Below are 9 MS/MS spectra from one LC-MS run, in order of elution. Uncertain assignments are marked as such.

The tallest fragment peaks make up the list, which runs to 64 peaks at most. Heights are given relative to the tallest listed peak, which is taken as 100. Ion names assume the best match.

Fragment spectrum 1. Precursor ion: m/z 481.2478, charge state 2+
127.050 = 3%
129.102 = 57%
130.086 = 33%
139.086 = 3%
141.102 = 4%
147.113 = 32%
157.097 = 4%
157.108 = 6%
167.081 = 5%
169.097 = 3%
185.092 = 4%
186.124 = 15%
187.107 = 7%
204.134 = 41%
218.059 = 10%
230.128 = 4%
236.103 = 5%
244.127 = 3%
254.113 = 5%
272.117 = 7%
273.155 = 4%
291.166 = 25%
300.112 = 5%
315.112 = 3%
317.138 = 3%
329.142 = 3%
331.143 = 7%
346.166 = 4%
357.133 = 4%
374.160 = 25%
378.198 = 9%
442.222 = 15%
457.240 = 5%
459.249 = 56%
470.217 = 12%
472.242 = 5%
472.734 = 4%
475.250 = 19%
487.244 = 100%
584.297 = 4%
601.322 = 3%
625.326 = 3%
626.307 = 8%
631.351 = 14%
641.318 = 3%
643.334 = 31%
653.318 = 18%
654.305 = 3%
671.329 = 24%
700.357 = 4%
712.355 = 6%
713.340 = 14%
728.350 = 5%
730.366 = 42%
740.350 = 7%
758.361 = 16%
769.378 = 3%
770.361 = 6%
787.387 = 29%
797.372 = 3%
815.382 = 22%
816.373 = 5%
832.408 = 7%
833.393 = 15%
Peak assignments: 147.11 is y1 | 204.13 is y2 | 291.17 is y3 | 378.20 is y4 | 475.25 is y5 | 317.14 is b2 | 374.16 is b3 | 487.24 is b4 | 244.13 is b4++ | 584.30 is b5 | 671.33 is b6 | 758.36 is b7 | 815.38 is b8 | 129.10 is y1-H2O | 130.09 is y1-NH3 | 186.12 is y2-H2O | 187.11 is y2-NH3 | 273.16 is y3-H2O | 457.24 is y5-H2O | 300.11 is b2-NH3 | 357.13 is b3-NH3 | 470.22 is b4-NH3 | 653.32 is b6-H2O | 654.31 is b6-NH3 | 740.35 is b7-H2O | 797.37 is b8-H2O | 346.17 is a3 | 459.25 is a4 | 643.33 is a6 | 730.37 is a7 | 787.39 is a8 | 472.24 is parent-H2O++ | 472.73 is parent-NH3++ | 157.10 is int(PS-CO) | 167.08 is int(PS-H2O) | 185.09 is int(PS) | 218.06 is int(C(+57.02)G) | 331.14 is int(C(+57.02)GL)
Proposed peptide: RC(+57.02)GLPSSGK
Estimated probability: 99%

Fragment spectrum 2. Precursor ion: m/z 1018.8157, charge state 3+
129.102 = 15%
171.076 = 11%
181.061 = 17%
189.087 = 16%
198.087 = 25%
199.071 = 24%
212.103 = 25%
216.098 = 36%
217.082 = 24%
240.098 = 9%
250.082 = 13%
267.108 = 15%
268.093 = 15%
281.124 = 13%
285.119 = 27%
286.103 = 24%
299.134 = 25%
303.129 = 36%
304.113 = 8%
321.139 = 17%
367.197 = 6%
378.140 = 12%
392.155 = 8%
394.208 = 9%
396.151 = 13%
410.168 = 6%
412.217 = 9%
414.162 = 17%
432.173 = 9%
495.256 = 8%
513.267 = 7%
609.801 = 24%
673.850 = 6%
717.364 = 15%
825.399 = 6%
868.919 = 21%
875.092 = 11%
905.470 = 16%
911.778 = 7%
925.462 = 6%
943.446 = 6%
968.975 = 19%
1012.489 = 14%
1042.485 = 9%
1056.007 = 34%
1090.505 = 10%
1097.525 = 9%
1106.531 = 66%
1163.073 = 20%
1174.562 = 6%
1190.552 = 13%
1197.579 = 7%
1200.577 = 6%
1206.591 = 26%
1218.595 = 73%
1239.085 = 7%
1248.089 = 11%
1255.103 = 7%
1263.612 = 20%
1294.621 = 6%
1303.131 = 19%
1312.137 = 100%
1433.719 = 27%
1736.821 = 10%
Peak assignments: 905.47 is y7 | 1218.60 is y10 | 609.80 is y10++ | 673.85 is y11++ | 1433.72 is y12 | 717.36 is y12++ | 825.40 is y14++ | 1736.82 is y15 | 868.92 is y15++ | 925.46 is y16++ | 968.98 is y17++ | 1012.49 is y18++ | 1056.01 is y19++ | 1106.53 is y20++ | 1163.07 is y21++ | 1206.59 is y22++ | 1263.61 is y23++ | 1312.14 is y24++ | 217.08 is b2 | 304.11 is b3 | 432.17 is b4 | 129.10 is y1-H2O | 1200.58 is y10-H2O | 1097.53 is y20-H2O++ | 1197.58 is y22-H2O++ | 1255.10 is y23-NH3++ | 1303.13 is y24-H2O++ | 199.07 is b2-H2O | 286.10 is b3-H2O | 414.16 is b4-H2O | 189.09 is a2 | 198.09 is int(SQ-H2O) | 212.10 is int(PN) | 216.10 is int(SQ) | 281.12 is int(PNS-H2O) | 285.12 is int(SSQ-H2O) | 299.13 is int(PNS) | 303.13 is int(SSQ) | 412.22 is int(PNSL) | 513.27 is int(PNSLT)
Proposed peptide: ESSQPNSLTSSSISTDSKPSESREEKEK
Estimated probability: 99%

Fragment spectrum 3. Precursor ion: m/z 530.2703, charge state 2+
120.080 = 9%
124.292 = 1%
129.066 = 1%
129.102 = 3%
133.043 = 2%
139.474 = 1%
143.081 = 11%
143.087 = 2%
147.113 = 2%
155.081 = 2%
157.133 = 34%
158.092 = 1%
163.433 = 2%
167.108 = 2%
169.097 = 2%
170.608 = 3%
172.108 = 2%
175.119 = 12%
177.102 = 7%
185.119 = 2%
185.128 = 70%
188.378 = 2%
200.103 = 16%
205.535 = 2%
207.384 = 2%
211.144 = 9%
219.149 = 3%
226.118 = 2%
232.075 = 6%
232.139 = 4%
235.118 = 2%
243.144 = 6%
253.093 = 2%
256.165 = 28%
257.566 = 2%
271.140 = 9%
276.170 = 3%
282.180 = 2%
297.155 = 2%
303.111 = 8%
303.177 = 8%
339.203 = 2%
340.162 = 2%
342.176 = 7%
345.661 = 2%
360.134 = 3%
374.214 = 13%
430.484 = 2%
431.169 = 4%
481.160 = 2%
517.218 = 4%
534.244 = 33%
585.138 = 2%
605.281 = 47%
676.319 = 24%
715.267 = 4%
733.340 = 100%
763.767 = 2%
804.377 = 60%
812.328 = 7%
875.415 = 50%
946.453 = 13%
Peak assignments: 175.12 is y1 | 232.14 is y2 | 303.18 is y3 | 374.21 is y4 | 534.24 is y5 | 605.28 is y6 | 676.32 is y7 | 733.34 is y8 | 804.38 is y9 | 875.42 is y10 | 946.45 is y11 | 185.13 is b2 | 256.17 is b3 | 158.09 is y1-NH3 | 517.22 is y5-NH3 | 157.13 is a2 | 129.07 is int(AG) | 143.08 is int(AA) | 200.10 is int(AAG) | 232.08 is int(AC(+57.02)) | 271.14 is int(AAAG) | 303.11 is int(AAC(+57.02)) | 360.13 is int(GAAC(+57.02)) | 133.04 is imm(C(cam))
Proposed peptide: LAAAGAAC(+57.02)AAGR
Estimated probability: 99%

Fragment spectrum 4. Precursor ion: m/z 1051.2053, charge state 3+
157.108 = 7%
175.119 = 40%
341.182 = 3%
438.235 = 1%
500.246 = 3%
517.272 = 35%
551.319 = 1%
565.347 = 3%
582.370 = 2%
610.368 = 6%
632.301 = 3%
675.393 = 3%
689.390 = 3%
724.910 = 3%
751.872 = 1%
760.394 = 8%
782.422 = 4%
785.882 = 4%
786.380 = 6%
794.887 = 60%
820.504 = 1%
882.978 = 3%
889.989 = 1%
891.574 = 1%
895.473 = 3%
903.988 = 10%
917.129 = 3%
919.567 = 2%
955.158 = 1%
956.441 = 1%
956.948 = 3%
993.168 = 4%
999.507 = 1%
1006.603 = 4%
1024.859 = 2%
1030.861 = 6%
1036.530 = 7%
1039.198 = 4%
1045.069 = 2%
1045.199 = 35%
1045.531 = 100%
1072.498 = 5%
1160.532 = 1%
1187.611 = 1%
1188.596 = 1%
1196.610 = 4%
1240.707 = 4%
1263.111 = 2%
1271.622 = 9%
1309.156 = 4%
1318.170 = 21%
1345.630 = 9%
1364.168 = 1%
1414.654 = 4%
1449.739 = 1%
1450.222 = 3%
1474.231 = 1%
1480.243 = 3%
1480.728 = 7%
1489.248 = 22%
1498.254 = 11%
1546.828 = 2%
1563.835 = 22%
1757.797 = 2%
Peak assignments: 175.12 is y1 | 517.27 is y4 | 632.30 is y5 | 760.39 is y6 | 1345.63 is y12 | 794.89 is y14++ | 956.44 is y17++ | 1271.62 is y23++ | 1498.25 is y28++ | 610.37 is b6 | 820.50 is b8 | 919.57 is b9 | 1006.60 is b10 | 1240.71 is b12 | 689.39 is b13++ | 724.91 is b14++ | 1563.84 is b15 | 782.42 is b15++ | 903.99 is b17++ | 1196.61 is b23++ | 1318.17 is b25++ | 1489.25 is b28++ | 157.11 is y1-H2O | 500.25 is y4-NH3 | 785.88 is y14-H2O++ | 786.38 is y14-NH3++ | 1757.80 is y16-NH3 | 1263.11 is y23-NH3++ | 895.47 is b17-NH3++ | 1187.61 is b23-H2O++ | 1309.16 is b25-H2O++ | 1480.24 is b28-H2O++ | 1480.73 is b28-NH3++ | 582.37 is a6 | 891.57 is a9 | 1045.20 is parent-H2O+++ | 1045.53 is parent-NH3+++ | 341.18 is int(PTAA) | 551.32 is int(PTAAIP)
Proposed peptide: RPTAAIPIVSPHHADSRPANSSEKDNIDR
Estimated probability: 99%

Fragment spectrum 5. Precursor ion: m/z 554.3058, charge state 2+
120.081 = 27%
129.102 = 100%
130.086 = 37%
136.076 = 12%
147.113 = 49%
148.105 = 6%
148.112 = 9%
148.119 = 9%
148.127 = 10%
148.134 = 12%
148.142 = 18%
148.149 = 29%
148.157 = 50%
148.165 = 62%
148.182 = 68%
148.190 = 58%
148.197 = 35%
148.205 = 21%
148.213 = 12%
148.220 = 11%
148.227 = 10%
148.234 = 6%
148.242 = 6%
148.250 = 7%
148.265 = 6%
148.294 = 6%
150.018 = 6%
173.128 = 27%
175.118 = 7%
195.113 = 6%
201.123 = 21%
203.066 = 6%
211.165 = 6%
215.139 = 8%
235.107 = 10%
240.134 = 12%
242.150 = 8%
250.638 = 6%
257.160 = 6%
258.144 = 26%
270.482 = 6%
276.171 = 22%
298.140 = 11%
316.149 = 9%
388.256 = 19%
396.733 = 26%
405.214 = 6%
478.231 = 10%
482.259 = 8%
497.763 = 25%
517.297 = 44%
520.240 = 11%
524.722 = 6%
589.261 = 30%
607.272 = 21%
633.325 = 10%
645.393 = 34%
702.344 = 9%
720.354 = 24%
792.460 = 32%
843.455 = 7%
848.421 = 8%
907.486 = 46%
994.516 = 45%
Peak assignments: 147.11 is y1 | 388.26 is y3 | 517.30 is y4 | 645.39 is y5 | 792.46 is y6 | 396.73 is y6++ | 907.49 is y7 | 994.52 is y8 | 497.76 is y8++ | 201.12 is b2 | 316.15 is b3 | 720.35 is b6 | 129.10 is y1-H2O | 130.09 is y1-NH3 | 257.16 is y2-H2O | 258.14 is y2-NH3 | 250.64 is y4-NH3++ | 298.14 is b3-H2O | 702.34 is b6-H2O | 173.13 is a2 | 405.21 is int(FKE) | 478.23 is int(SDFK) | 520.24 is int(DFKE) | 120.08 is imm(F)
Proposed peptide: LSDFKELQK
Estimated probability: 99%

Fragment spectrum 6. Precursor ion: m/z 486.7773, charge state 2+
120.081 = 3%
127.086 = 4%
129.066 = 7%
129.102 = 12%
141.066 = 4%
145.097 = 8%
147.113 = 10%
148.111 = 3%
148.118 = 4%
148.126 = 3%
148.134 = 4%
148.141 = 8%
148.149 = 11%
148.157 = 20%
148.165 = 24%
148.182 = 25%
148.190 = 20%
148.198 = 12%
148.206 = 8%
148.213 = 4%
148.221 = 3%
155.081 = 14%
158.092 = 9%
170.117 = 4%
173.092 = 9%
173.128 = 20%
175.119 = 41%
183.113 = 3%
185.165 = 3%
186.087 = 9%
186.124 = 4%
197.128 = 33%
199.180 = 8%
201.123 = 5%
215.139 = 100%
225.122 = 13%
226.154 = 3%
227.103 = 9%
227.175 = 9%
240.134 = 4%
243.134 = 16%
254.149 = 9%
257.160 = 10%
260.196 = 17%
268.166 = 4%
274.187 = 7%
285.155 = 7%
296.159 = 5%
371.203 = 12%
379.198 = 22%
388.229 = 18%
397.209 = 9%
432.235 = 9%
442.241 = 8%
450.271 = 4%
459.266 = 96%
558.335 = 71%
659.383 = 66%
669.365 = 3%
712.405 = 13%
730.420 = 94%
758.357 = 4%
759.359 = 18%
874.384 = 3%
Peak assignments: 175.12 is y1 | 274.19 is y2 | 388.23 is y3 | 459.27 is y4 | 558.34 is y5 | 659.38 is y6 | 730.42 is y7 | 243.13 is b2 | 158.09 is y1-NH3 | 257.16 is y2-NH3 | 371.20 is y3-NH3 | 442.24 is y4-NH3 | 712.41 is y7-H2O | 225.12 is b2-H2O | 296.16 is b3-H2O | 397.21 is b4-H2O | 215.14 is a2 | 145.10 is int(AT-CO) | 155.08 is int(AT-H2O) | 173.09 is int(AT) | 173.13 is int(TV-CO) | 183.11 is int(TV-H2O) | 186.09 is int(AN) | 201.12 is int(TV) | 285.16 is int(VAN)
Proposed peptide: ELATVANVR
Estimated probability: 99%

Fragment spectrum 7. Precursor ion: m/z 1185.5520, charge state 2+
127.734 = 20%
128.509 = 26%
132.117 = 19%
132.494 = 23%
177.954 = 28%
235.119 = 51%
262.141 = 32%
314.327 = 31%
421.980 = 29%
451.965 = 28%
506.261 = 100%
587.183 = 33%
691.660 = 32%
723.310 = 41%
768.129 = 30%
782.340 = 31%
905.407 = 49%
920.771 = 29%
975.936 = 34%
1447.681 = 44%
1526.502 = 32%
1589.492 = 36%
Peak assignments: 262.14 is y2 | 506.26 is y4 | 1447.68 is y15 | 723.31 is b8 | 905.41 is b10-H2O
Proposed peptide: AADGSSPHSLPNASGSGVANSPFDK
Estimated probability: 60%
Also possible: something unlisted (prob. 40%)

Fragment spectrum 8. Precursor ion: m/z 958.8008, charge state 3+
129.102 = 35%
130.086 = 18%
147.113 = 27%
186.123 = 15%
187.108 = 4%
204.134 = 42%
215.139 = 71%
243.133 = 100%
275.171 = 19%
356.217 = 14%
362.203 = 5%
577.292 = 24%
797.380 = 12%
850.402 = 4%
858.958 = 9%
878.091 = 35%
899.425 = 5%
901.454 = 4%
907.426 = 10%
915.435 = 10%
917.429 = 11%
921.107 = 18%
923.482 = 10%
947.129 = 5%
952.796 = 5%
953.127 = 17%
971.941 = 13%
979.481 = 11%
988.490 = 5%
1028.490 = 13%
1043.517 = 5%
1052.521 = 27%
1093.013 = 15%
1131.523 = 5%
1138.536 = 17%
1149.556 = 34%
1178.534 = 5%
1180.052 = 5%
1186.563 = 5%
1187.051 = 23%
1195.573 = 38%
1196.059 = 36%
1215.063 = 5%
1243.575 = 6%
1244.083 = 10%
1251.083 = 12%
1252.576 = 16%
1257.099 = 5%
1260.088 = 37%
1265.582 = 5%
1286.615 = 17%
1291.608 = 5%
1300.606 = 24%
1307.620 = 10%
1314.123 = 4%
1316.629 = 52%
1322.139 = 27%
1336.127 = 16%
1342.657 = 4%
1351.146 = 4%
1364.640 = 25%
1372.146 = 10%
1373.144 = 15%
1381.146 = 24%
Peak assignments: 147.11 is y1 | 204.13 is y2 | 275.17 is y3 | 362.20 is y4 | 577.29 is y7 | 917.43 is y10 | 858.96 is y17++ | 923.48 is y18++ | 1052.52 is y20++ | 1138.54 is y22++ | 1195.57 is y23++ | 1260.09 is y24++ | 1316.63 is y25++ | 878.09 is y25+++ | 1381.15 is y26++ | 921.11 is y26+++ | 243.13 is b2 | 356.22 is b3 | 979.48 is b17++ | 1149.56 is b20++ | 1257.10 is b23++ | 1300.61 is b24++ | 1336.13 is b25++ | 1364.64 is b26++ | 129.10 is y1-H2O | 130.09 is y1-NH3 | 186.12 is y2-H2O | 187.11 is y2-NH3 | 899.43 is y10-H2O | 1043.52 is y20-H2O++ | 1186.56 is y23-H2O++ | 1187.05 is y23-NH3++ | 1251.08 is y24-H2O++ | 1307.62 is y25-H2O++ | 1372.15 is y26-H2O++ | 1291.61 is b24-H2O++ | 215.14 is a2 | 952.80 is parent-H2O+++ | 953.13 is parent-NH3+++
Proposed peptide: IELENGDEEERFAAVVRPQDGASSAGK
Estimated probability: 99%

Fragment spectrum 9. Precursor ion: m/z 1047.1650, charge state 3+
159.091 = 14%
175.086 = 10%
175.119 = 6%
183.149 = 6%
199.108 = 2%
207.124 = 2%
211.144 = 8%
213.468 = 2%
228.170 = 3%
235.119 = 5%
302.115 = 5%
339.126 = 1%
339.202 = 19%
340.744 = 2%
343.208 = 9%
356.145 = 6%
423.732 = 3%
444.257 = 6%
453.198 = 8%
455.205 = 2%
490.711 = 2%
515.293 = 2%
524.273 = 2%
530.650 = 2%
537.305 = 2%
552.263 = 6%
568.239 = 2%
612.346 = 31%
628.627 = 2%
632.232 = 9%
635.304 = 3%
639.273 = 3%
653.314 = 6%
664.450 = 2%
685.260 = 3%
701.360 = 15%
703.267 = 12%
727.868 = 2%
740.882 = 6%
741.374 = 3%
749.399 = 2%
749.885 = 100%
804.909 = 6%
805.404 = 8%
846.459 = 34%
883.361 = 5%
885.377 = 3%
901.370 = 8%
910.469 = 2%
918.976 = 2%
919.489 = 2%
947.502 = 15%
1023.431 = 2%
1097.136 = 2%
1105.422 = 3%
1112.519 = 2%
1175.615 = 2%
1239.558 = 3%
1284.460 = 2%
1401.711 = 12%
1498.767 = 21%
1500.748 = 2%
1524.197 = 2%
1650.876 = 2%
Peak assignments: 175.12 is y1 | 343.21 is y3 | 444.26 is y4 | 515.29 is y5 | 612.35 is y6 | 749.40 is y7 | 846.46 is y8 | 423.73 is y8++ | 947.50 is y9 | 1175.62 is y11 | 1401.71 is y13 | 701.36 is y13++ | 1498.77 is y14 | 749.89 is y14++ | 918.98 is y17++ | 1105.42 is b11 | 740.88 is y14-H2O++ | 741.37 is y14-NH3++ | 804.91 is y15-H2O++ | 805.40 is y15-NH3++ | 910.47 is y17-NH3++ | 183.15 is int(PL-CO) | 199.11 is int(PT) | 207.12 is int(PH-CO) | 211.14 is int(PL) | 235.12 is int(PH) | 302.12 is int(PGM(+15.99)) | 339.20 is int(PLQ) | 356.15 is int(PEE) | 453.20 is int(PPEE) | 537.31 is int(PTPLQ) | 552.26 is int(PPEEV) | 653.31 is int(PPEEVT) | 159.09 is imm(W)
Proposed peptide: ESWPGM(+15.99)GSGEAPTPLQPPEEVTPHPATPAR
Estimated probability: 85%
Also possible: something unlisted (prob. 15%)

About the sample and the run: The proteins were cleaved with trypsin. Note that the instrument was Orbitrap Fusion.